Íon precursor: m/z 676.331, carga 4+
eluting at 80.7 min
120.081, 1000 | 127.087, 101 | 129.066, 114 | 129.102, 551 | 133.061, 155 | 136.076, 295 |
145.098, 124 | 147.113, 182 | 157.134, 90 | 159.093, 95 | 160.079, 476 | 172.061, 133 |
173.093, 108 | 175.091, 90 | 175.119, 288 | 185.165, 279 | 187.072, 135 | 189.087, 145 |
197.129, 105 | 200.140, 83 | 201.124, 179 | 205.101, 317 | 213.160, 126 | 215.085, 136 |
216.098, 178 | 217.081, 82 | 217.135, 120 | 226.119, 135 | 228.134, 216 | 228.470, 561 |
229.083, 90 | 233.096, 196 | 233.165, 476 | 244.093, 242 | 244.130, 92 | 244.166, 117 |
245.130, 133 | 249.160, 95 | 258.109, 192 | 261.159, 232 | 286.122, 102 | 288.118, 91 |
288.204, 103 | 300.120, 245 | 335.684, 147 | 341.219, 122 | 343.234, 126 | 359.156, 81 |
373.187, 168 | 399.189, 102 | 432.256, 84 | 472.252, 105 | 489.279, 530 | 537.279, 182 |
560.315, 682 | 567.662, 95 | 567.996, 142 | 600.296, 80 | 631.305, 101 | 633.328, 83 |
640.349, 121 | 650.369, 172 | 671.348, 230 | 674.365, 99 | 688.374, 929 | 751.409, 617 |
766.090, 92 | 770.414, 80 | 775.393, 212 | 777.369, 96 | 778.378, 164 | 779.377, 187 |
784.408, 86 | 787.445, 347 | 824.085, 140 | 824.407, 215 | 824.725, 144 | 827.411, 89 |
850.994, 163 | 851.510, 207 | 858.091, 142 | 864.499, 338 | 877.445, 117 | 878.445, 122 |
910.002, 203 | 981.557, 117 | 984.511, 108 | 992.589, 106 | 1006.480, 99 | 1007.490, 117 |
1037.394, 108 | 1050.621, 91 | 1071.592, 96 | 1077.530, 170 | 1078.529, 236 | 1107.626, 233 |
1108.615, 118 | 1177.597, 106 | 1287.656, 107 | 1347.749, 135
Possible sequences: {"MTAMDNASKNASEMIDKLTLTFNR": "90%"}
PTMs: none
Elemental formula: C112H188N32O39S3
Explained intensity: 24%
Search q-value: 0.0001
From protein: ATP synthase F(1) complex subunit gamma, mitochondrial (ATP5F1C, P36542)
Position in protein: 254-277
Protein's organism: Homo sapiens
Precursor neutral mass: 2701.295 Da
Fragment matches:
  120.08 Imm-F
  175.12 y1
  205.10 a2
  215.09 b2-H2O
  233.10 b2
  286.12 b3-H2O
  288.12 internal-ASE
  343.23 internal-KLT
  537.28 y4
  633.33 y5-NH3
  650.37 y5
  751.41 y6
  775.39 y13-H2O^2
  784.41 y13^2
  824.09 y22^3
  864.50 y7
  984.51 y17^2
  992.59 y8
  1107.63 y9

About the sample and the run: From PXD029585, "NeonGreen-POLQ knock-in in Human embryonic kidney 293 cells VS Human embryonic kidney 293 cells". Derived from Homo sapiens. The sample: strain: HEK-293T; material: nuclear extract; extract: mNeonGreen-Trap immunoprecipitation. Protease used: trypsin. MS2 spectra: HCD, acquired on Orbitrap Exploris 480.